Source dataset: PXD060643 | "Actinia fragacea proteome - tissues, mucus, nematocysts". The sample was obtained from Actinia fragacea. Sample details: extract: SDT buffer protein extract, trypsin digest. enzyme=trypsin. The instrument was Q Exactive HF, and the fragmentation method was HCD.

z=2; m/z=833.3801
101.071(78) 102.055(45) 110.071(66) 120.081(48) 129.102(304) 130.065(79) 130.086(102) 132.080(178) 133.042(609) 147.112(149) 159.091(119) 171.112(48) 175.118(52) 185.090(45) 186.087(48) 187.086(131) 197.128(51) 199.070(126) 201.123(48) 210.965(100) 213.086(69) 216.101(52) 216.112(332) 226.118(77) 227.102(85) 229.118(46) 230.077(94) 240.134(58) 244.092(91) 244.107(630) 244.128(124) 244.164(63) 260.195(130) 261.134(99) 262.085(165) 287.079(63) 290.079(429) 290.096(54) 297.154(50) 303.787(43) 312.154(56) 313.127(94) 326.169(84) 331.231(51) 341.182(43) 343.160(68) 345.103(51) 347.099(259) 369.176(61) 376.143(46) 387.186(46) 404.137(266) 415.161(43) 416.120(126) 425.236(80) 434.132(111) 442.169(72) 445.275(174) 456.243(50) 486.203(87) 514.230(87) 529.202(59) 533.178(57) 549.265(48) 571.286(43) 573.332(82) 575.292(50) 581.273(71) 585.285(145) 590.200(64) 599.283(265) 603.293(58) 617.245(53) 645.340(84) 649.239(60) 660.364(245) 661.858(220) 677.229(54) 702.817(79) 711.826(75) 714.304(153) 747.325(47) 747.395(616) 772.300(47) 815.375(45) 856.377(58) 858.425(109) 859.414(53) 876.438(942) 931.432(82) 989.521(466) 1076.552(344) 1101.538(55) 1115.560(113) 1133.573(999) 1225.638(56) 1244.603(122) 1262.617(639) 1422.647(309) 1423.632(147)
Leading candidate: GWC(+57.02)EGSIESSQNALK, 99%
PTMs: carbamidomethylation on C3
Molecular formula: C69H108N20O26S
Error: -0.5 ppm
Share of listed intensity explained: 67%
Protein: Amine oxidase (LOC116296883, A0A6P8HWT9)
Annotation: 101.071 (imm. Q), 102.055 (imm. E), 129.102 (y1-H2O), 130.086 (y1-NH3), 133.042 (imm. C(cam)), 147.112 (y1), 159.091 (imm. W), 186.087 (NA internal), 201.123 (SI internal), 216.112 (a2), 244.107 (b2), 260.195 (y2), 262.085 (C(+57.02)E-CO internal), 290.079 (C(+57.02)E internal), 331.231 (y3), 347.099 (C(+57.02)EG internal), 376.143 (a3), 387.186 (EGSI internal), 404.137 (b3), 434.132 (C(+57.02)EGS internal), 445.275 (y4), 533.178 (b4), 573.332 (y5), 590.200 (b5), 649.239 (a6), 660.364 (y6), 677.229 (b6), 702.817 (y13-H2O^2), 711.826 (y13^2), 747.395 (y7), 772.300 (b7-H2O), 858.425 (y8-H2O), 859.414 (y8-NH3), 876.438 (y8), 989.521 (y9), 1076.552 (y10), 1115.560 (y11-H2O), 1133.573 (y11), 1244.603 (y12-H2O), 1262.617 (y12), 1422.647 (y13)